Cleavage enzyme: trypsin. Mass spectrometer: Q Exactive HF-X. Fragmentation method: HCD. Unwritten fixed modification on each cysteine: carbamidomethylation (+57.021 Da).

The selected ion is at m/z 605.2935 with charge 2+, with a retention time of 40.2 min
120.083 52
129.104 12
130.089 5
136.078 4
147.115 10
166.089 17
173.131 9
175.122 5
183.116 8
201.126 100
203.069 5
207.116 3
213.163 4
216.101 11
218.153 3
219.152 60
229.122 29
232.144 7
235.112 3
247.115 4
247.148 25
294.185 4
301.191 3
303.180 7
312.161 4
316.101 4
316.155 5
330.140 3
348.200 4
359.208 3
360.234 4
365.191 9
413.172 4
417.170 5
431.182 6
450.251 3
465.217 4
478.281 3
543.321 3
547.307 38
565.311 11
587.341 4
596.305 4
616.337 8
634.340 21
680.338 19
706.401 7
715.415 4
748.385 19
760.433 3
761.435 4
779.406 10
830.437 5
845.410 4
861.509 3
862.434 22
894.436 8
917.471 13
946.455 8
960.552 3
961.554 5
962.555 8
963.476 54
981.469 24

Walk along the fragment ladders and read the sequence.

The precursor m/z of 605.2935 at charge 2+ translates to a neutral mass of 1208.572 Da.

We read the y series from the C-terminus, starting from water plus a proton (19.018):
y1 147.115: +128.097 = K
y2 218.153: +71.038 = A
y3 365.191: +147.038 = M(+15.99)
y4 478.281: +113.090 = L/I
y5 565.311: +87.030 = S
y6 680.338: +115.027 = D
y7 779.406: +99.068 = V
y8 894.436: +115.030 = D
y9 981.469: +87.033 = S
Spacing between the final y ion and MH+: 228.11 = tentatively D + L/I, or E + V, or M + P, order unknown

The b-ion series, read from the N-terminus, with a start of 1.007 (one proton):
b2 229.122: +228.115 = tentatively D + L/I, or E + V, order unknown
b3 316.155: +87.033 = S
b4 431.182: +115.027 = D

What the steps support is [gap 228.115]SDVDSLM[Oxidation]AK; they leave the rest open. Each L may be isoleucine.

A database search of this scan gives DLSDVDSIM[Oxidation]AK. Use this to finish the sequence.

Gap 228.115 -> DL (228.111)
Its calculated mass is 1208.559 Da, and the precursor gives 1208.572.

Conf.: firm
Matched peaks: 147.115: y1, 218.153: y2, 365.191: y3, 478.281: y4, 565.311: y5, 680.338: y6, 779.406: y7, 894.436: y8, 981.469: y9, 229.122: b2, 316.155: b3, 431.182: b4, 129.104: y1-18, 130.089: y1-17, 301.191: y3-64, 616.337: y6-64, 830.437: y8-64, 917.471: y9-64, 413.172: b4-18, 201.126: a2, 417.170: int. SDVD
Further peaks fit a co-eluting peptide: FVTNNSPFAGR, charge 2, m/z 605.31; its peaks: 175.122: y1, 232.144: y2, 247.148: b2, 303.180: y3, 450.251: y4, 547.307: y5, 634.340: y6, 748.385: y7, 862.434: y8, 963.476: y9